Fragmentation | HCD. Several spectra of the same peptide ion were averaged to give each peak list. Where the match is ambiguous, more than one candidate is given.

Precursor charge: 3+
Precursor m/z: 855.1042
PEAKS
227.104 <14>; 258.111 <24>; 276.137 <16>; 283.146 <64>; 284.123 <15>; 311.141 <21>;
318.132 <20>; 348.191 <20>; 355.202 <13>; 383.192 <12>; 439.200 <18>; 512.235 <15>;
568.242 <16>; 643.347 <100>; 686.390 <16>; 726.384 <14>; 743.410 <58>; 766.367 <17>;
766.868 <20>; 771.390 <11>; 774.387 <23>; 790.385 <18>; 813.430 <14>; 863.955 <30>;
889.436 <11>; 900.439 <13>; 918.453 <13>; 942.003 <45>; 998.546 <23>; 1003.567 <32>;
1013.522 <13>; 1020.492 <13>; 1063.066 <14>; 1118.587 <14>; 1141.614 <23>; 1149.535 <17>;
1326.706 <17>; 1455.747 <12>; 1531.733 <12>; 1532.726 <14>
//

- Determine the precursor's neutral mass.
  Result 2562.291 Da; calc: (m/z − 1.00728) × 3.

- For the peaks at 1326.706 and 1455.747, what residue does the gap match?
  Gap: 129.041 | Match: glutamate (E) | Residue mass: 129.043

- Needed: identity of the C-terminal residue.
  Lysine, i.e. K.

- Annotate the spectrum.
  258.111 -> internal-QE | 276.137 -> internal-FQ | 283.146 -> a2+ | 311.141 -> b2+ | 348.191 -> y3+ | 439.200 -> b3+ | 568.242 -> b4+ | 686.390 -> y6+ | 726.384 -> y7-NH3+ | 743.410 -> y7+ | 813.430 -> y14++ | 863.955 -> y15++ | 942.003 -> y17++ | 998.546 -> y18++ | 1003.567 -> y9+ | 1063.066 -> y19++ | 1118.587 -> y20-NH3++ | 1326.706 -> y11+ | 1455.747 -> y12+

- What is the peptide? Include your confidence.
  YFQELGVTGLEWHFIGPLQSNK (confidence 0.99)

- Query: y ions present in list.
  y3, y6, y7, y9, y11, y12, y14, y15, y17, y18 and y19.

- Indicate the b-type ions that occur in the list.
  b2, b3 and b4.